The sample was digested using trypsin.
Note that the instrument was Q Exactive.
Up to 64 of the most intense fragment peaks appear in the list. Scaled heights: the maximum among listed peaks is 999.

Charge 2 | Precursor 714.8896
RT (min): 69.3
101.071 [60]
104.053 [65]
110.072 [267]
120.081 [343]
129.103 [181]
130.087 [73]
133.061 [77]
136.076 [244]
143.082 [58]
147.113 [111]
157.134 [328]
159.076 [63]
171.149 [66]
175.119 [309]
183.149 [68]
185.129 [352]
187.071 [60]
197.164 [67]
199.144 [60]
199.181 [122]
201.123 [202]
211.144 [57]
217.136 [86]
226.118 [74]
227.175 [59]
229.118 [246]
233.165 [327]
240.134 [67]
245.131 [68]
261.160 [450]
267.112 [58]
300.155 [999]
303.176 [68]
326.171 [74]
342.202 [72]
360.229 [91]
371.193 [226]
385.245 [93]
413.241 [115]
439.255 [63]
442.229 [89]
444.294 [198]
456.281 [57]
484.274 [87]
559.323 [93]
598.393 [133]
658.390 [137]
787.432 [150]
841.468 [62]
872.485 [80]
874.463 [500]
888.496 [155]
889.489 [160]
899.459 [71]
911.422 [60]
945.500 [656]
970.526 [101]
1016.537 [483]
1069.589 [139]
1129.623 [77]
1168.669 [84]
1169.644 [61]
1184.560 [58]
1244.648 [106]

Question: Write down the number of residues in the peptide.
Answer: It contains 14 residues.

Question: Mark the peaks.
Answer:
y1: 175.119
y4: 444.294
y5: 559.323
y6: 658.390
y7: 787.432
y8: 874.463
y9: 945.500
y10: 1016.537
y11: 1129.623
y12: 1244.648
b2: 185.129
b3: 300.155
b4: 413.241
b5: 484.274
a2: 157.134
a4: 385.245
a5: 456.281
internal AA: 143.082
internal AS: 159.076
internal VV-CO: 171.149
internal DA: 187.071
internal VV: 199.144
internal LD-CO: 201.123
internal LD: 229.118
internal LDL: 342.202
internal DLAA: 371.193

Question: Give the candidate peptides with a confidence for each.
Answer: ALDLAASEVDAVVR
P(correct): 0.99
Apparently also in the isolation window: IFVVEDQPQLLK (2+, m/z 714.91): y1 147.113, b2 261.160, b3 360.229, y5 598.393, y8 970.526, y9 1069.589